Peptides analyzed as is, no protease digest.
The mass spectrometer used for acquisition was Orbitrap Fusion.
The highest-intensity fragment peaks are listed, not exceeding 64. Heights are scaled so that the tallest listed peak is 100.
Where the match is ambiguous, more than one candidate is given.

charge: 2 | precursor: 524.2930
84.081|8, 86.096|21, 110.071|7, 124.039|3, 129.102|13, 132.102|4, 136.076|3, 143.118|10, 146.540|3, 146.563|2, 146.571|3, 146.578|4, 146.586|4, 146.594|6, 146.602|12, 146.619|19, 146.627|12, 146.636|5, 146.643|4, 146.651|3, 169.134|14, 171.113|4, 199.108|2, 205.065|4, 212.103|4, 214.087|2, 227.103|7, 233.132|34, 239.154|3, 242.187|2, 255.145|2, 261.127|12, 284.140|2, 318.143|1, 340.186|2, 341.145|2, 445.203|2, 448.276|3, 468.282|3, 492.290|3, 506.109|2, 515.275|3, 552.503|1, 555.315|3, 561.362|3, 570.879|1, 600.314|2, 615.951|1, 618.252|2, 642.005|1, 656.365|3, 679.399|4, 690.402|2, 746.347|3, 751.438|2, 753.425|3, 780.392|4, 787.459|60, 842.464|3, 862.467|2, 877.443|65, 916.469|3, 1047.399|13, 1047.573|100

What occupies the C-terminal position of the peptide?
Leucine or isoleucine, i.e. L/I.

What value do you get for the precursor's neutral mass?
That works out to 1046.571 Da: (m/z − 1.00728) × 2.

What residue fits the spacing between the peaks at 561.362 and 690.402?
The spacing comes out at 129.040. That corresponds to glutamate (E), residue mass 129.043.

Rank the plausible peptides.
  M(+15.99)LPELKSTL, probability 99%

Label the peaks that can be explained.
mz,ion
132.102,y1
448.276,y4
561.362,y5
690.402,y6
787.459,y7
261.127,b2
600.314,b5
751.438,b7-CH4SO
233.132,a2
492.290,prec-CH4SO^2
1047.573,prec
340.186,internal LPE
468.282,internal PELK
555.315,internal PELKS
656.365,internal PELKST
84.081,immonium K-NH3
86.096,immonium L/I